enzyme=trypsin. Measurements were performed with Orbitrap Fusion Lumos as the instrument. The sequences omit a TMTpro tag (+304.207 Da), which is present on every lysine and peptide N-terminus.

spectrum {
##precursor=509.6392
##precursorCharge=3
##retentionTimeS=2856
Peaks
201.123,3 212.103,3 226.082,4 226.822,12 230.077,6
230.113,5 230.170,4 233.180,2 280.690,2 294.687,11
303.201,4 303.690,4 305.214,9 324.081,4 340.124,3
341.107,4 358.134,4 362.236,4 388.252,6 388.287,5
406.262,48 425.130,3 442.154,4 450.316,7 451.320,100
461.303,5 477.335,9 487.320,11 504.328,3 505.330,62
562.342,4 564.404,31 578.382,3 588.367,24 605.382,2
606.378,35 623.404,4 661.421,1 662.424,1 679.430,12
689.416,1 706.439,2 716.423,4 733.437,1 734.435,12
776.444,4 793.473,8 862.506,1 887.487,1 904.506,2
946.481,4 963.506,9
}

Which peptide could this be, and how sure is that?
1. TVTQNDLK	99%

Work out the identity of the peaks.
int VT: 201.12
int TQ-H2O: 212.10
int ND: 230.08
int TQ: 230.11
intact tag: 305.21
int QND: 358.13
b1: 406.26
y1: 451.32
a2: 477.34
b2-H2O: 487.32
b2: 505.33
y2: 564.40
a3: 578.38
b3-H2O: 588.37
b3: 606.38
y3-H2O: 661.42
y3: 679.43
a4: 706.44
b4-H2O: 716.42
b4: 734.44
y4-NH3: 776.44
y4: 793.47
y5-NH3: 904.51
b6-NH3: 946.48
b6: 963.51

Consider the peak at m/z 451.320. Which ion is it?
m/z 451.320 = y1; the last residue (K), charge 1+.

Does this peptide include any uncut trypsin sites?
Zero missed sites.